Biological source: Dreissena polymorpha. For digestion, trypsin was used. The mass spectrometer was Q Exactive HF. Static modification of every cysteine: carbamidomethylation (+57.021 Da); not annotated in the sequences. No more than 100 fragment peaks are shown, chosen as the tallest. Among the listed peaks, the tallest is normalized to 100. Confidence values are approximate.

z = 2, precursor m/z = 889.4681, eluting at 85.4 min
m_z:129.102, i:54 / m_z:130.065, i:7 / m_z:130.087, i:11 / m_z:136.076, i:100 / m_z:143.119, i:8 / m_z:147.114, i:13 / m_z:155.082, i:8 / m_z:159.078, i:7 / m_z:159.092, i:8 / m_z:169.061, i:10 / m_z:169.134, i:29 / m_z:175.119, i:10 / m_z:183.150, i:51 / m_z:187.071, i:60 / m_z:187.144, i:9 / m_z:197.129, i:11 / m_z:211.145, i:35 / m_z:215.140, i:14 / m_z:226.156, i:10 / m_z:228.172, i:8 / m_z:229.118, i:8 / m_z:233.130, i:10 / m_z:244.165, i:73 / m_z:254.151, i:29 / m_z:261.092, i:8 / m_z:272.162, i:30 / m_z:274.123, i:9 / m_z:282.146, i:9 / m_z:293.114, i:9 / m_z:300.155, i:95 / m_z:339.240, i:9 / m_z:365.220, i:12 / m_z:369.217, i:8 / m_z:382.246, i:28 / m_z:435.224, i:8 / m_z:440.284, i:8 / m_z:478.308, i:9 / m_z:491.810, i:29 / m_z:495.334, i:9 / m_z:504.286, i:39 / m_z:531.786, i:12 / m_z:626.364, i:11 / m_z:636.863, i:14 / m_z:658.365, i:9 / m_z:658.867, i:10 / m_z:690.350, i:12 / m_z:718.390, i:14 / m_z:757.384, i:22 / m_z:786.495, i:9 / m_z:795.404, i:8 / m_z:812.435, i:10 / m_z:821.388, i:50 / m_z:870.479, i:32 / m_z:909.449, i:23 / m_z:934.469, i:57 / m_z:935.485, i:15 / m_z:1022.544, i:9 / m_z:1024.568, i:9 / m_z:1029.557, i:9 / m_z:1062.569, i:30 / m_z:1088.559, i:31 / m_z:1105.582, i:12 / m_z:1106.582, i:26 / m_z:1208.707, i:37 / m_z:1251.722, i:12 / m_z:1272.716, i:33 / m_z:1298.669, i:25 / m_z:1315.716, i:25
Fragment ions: 147.114 (y1); 244.165 (y2); 504.286 (y4); 690.350 (y6); 821.388 (y7); 934.469 (y8); 1105.582 (y9); 1315.716 (y11); 658.365 (y11^2); 187.071 (b2); 300.155 (b3); 129.102 (y1-H2O); 130.087 (y1-NH3); 226.156 (y2-H2O); 440.284 (y4-CH4SO); 870.479 (y8-CH4SO); 1298.669 (y11-NH3); 626.364 (y11-CH4SO^2); 169.061 (b2-H2O); 282.146 (b3-H2O); 159.078 (a2); 272.162 (a3); 183.150 (PI-CO internal); 211.145 (PI internal); 229.118 (DL internal); 382.246 (PIK[+43.0058] internal); 136.076 (imm. Y); 658.867 (y11^2+i)
Candidate: EGIYPIK[+43.0058]IMADLM[+15.9949]PK
Assignment confidence: probable, 85%
Could also be: another sequence or form (unlikely, 15%)
Chemical formula: C80H132N18O23S2 | Theoretical neutral mass: 1776.9154 Da | Precursor error: +3.5 ppm | Explained intensity: 60% | Backbone bonds with an ion: 10 of 14 | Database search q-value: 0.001 | Species: Dreissena polymorpha | Order taken from the database: E1-G2, P5-I6, A10-D11, L12-M13